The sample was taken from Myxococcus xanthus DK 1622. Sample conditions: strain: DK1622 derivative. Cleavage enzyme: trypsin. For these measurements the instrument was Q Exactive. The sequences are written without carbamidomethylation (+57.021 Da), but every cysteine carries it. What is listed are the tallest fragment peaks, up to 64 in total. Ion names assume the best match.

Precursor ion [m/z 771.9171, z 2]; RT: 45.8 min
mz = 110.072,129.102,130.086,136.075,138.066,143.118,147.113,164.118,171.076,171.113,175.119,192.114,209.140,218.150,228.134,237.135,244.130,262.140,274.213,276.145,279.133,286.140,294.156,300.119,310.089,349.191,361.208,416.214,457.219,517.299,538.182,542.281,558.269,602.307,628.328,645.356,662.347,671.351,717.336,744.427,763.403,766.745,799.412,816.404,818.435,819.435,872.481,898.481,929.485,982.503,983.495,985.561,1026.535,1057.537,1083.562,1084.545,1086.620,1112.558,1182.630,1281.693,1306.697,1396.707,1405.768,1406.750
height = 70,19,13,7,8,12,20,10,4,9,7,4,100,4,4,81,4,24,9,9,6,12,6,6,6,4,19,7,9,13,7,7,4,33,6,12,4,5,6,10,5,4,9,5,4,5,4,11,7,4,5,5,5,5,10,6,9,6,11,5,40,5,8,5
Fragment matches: 209.14 -> a2+ | 237.14 -> b2+ | 110.07 -> immonium H | 1306.70 -> y12+ | 262.14 -> y2+ | 147.11 -> y1+ | 129.10 -> y1-H2O+ | 361.21 -> y3+ | 517.30 -> y5+ | 130.09 -> y1-NH3+ | 645.36 -> y6+ | 898.48 -> b8+ | 1182.63 -> b11+ | 1083.56 -> b10+ | 744.43 -> y7+ | 799.41 -> b7+ | 457.22 -> b4+ | 276.15 -> b3-H2O+ | 1086.62 -> y10+ | 1405.77 -> y13+ | 136.08 -> immonium Y | 542.28 -> b10++ | 294.16 -> b3+ | 628.33 -> y6-NH3+ | 1026.54 -> b9+ | 763.40 -> p-NH3++ | 1281.69 -> b12+ | 671.35 -> b6+ | 985.56 -> y9+ | 1396.71 -> b13+ | 558.27 -> b5+ | 872.48 -> y8+ | 244.13 -> y2-H2O+ | 228.13 -> internal QV
Likeliest peptide: HVGYTLQVQGVVDK
Match confidence: 0.99
Chemical formula: C69H111N19O21
Calculated monoisotopic mass: 1541.8202 Da
Mass error: -0.4 ppm
Cleavages seen: 13 of 13
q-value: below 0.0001
Taxon: Myxococcus xanthus
Residues the ladder does not order: none
Likely co-fragmented peptide: ADDGGAQLVDPGAMAR (2+, m/z 772.36): 175.12 -> y1+ | 602.31 -> y6+ | 717.34 -> y7+ | 816.40 -> y8+ | 929.49 -> y9+